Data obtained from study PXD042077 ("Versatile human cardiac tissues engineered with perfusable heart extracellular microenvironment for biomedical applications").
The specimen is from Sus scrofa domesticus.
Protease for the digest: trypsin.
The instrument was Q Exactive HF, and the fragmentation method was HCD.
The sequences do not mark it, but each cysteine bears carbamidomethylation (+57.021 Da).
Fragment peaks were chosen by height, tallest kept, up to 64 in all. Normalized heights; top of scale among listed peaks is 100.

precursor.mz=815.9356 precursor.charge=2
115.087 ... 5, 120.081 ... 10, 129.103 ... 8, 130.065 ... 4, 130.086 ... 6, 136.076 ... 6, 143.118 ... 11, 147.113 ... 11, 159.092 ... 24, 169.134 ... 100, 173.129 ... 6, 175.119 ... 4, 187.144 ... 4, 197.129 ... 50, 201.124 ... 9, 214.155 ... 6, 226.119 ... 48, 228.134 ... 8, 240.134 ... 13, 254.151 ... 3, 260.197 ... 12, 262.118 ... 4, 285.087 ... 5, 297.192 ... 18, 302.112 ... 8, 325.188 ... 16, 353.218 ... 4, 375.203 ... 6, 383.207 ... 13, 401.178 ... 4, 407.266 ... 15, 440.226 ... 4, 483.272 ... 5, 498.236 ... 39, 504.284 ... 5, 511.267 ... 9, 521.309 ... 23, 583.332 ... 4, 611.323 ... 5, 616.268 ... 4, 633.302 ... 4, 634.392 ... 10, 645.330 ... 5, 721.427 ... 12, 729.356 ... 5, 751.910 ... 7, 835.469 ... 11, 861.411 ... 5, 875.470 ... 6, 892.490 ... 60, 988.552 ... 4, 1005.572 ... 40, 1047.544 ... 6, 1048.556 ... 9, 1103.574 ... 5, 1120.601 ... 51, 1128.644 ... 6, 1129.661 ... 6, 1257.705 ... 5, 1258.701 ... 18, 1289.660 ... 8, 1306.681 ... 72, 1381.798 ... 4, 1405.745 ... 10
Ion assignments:
y1+	147.113
y2+	260.197
y3+	407.266
y4+	521.309
y5+	634.392
y6+	721.427
y7+	835.469
y8+	892.490
y9+	1005.572
y10+	1120.601
y11+	1306.681
y12+	1405.745
y13++	751.910
b3+	226.119
b4+	325.188
b5+	511.267
y1-H2O+	129.103
y1-NH3+	130.086
y4-NH3+	504.284
y8-NH3+	875.470
y9-NH3+	988.552
y10-NH3+	1103.574
y11-NH3+	1289.660
y11-NH3++	645.330
a4+	297.192
a5+	483.272
int(PV-CO)	169.134
int(SL-CO)	173.129
int(PV)	197.129
int(SL)	201.124
int(LN)	228.134
int(NF)	262.118
int(WD)	302.112
int(LNF)	375.203
int(PVW)	383.207
int(PVWD)	498.236
int(PVWDL)	611.323
immonium F	120.081
immonium W	159.092
Putative peptide: GAPVWDLGNSLNFLK - very high
PTMs: none
Formula: C76H115N19O21
Matched intensity: 84%
Bonds covered: 13 of 14
Precursor neutral mass: 1629.857 Da